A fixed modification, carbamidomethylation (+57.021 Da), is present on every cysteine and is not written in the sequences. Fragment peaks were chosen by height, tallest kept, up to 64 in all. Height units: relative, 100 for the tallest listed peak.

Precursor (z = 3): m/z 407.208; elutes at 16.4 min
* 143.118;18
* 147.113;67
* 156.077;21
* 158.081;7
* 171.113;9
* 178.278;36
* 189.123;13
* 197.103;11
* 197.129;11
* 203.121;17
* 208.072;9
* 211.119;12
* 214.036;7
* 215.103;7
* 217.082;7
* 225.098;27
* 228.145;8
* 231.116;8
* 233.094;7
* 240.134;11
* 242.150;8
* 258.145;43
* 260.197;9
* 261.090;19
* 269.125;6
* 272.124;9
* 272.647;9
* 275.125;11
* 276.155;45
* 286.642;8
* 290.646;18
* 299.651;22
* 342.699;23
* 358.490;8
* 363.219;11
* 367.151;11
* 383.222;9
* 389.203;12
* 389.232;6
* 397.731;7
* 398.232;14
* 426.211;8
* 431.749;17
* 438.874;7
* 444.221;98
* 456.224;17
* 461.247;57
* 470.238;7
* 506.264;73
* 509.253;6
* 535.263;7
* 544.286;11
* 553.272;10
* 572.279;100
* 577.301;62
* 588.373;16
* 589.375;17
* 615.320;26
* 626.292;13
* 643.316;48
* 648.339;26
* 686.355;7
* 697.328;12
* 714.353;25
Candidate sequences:
  ARTDQAAVMEK | confident, 99%
PTMs: none
Formula: C49H86N16O18S
Calculated monoisotopic mass: 1218.6027 Da
Explained intensity: 61%
Backbone bonds with an ion: 7 of 10
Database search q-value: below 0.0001
Protein match: Inactive tyrosine-protein kinase PEAK1 (PEAK1, Q9H792)
Organism: Homo sapiens
Precursor neutral mass: 1218.602 Da
Order taken from the database: A1-R2, T3-D4, V8-M9
Assigned peaks:
* 143.118;18 = AV-CO internal
* 147.113;67 = y(1)
* 156.077;21 = none
* 158.081;7 = none
* 171.113;9 = AV internal
* 178.278;36 = none
* 189.123;13 = none
* 197.103;11 = none
* 197.129;11 = none
* 203.121;17 = VM-CO internal
* 208.072;9 = none
* 211.119;12 = b(2)-NH3
* 214.036;7 = none
* 215.103;7 = none
* 217.082;7 = TD internal
* 225.098;27 = none
* 228.145;8 = b(2)
* 231.116;8 = VM internal
* 233.094;7 = ME-CO internal
* 240.134;11 = none
* 242.150;8 = AAV internal
* 258.145;43 = y(2)-H2O
* 260.197;9 = none
* 261.090;19 = ME internal
* 269.125;6 = none
* 272.124;9 = none
* 272.647;9 = none
* 275.125;11 = none
* 276.155;45 = y(2)
* 286.642;8 = b(5)++
* 290.646;18 = none
* 299.651;22 = none
* 342.699;23 = none
* 358.490;8 = none
* 363.219;11 = none
* 367.151;11 = none
* 383.222;9 = none
* 389.203;12 = none
* 389.232;6 = none
* 397.731;7 = none
* 398.232;14 = none
* 426.211;8 = b(4)-H2O
* 431.749;17 = none
* 438.874;7 = none
* 444.221;98 = b(4)
* 456.224;17 = none
* 461.247;57 = none
* 470.238;7 = none
* 506.264;73 = y(4)
* 509.253;6 = none
* 535.263;7 = none
* 544.286;11 = a(5)
* 553.272;10 = none
* 572.279;100 = b(5)
* 577.301;62 = y(5)
* 588.373;16 = none
* 589.375;17 = none
* 615.320;26 = a(6)
* 626.292;13 = b(6)-NH3
* 643.316;48 = b(6)
* 648.339;26 = y(6)
* 686.355;7 = a(7)
* 697.328;12 = b(7)-NH3
* 714.353;25 = b(7)

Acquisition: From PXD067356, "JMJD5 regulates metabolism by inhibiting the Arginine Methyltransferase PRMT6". The study covers Homo sapiens and Mus musculus. Sample conditions: genotype: JMJD5 catalytically dead mutant. Digested with trypsin. MS/MS on Orbitrap Fusion Lumos, fragmentation by HCD.